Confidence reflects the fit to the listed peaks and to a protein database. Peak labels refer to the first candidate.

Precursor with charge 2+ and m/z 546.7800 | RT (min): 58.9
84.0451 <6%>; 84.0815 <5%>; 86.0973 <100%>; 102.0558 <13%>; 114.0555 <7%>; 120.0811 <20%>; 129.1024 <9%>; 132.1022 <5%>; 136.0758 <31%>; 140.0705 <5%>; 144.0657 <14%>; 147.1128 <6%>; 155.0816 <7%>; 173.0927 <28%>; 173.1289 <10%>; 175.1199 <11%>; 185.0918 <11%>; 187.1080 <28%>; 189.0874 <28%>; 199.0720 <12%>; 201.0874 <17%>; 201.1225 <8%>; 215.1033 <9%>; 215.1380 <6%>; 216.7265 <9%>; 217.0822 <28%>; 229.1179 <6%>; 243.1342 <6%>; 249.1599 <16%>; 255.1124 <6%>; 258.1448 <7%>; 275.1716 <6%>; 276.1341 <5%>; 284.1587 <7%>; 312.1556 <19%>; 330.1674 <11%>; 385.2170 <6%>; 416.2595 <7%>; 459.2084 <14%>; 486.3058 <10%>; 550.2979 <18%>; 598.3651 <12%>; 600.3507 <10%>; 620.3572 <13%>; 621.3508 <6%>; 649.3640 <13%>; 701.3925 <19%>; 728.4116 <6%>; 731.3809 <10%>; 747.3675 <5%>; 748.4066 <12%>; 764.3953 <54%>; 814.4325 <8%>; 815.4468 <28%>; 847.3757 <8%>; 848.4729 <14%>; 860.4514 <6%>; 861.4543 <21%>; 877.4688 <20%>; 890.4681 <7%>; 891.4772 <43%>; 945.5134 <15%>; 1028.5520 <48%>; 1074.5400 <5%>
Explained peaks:
m/z 86.0973: immonium L/I
m/z 120.0811: immonium F
m/z 175.1199: y1
m/z 486.3058: y4
m/z 600.3507: y5
m/z 701.3925: y6
m/z 848.4729: y7
m/z 945.5134: y8
Candidate peptides:
1) M[Oxidation]PFTNPLTR, probability 99%
Modified residues: oxidation on M1
Formula: C48H77N13O14S
Precursor mass error: +1.9 ppm
Intensity explained: 21%
Bonds covered: 6 of 8
Observed mass: 1091.545 Da
Stretches of unproven order: P6-T8

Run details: The sample derives from Homo sapiens. Experimental condition: extract: MHC class I immunoprecipitated peptides. The peptides under study were measured in the absence of a protease digestion step. The mass spectrometer used for acquisition was orbitrap.